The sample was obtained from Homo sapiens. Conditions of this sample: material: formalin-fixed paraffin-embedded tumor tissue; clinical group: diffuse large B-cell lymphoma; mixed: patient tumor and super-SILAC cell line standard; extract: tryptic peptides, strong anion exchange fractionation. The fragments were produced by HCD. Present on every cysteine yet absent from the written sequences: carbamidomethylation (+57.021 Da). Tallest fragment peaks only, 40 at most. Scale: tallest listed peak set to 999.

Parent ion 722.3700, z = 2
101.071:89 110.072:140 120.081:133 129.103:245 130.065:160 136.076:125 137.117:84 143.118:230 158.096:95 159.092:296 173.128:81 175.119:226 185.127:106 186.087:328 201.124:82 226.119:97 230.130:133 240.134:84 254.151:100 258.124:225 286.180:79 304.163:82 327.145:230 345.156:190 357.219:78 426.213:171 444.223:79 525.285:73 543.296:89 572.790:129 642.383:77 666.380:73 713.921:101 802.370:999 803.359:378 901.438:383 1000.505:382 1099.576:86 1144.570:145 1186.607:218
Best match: WASVVVPSGQEQ[+0.9840]R
Conf.: 0.85
Elemental formula: C63H98N18O21
Theoretical neutral mass: 1442.7154 Da
Precursor mass error: +7.0 ppm
Measured neutral mass: 1442.725 Da
Residues the ladder does not order: W1-A2, P7-E11
What each peak is: 175.119 [y1] | 304.163 [y2] | 802.370 [y7] | 901.438 [y8] | 1000.505 [y9] | 1099.576 [y10] | 1186.607 [y11] | 258.124 [b2] | 345.156 [b3] | 444.223 [b4] | 543.296 [b5] | 327.145 [b3-H2O] | 426.213 [b4-H2O] | 525.285 [b5-H2O] | 230.130 [a2] | 186.087 [internal GQ] | 101.071 [immonium Q] | 159.092 [immonium W]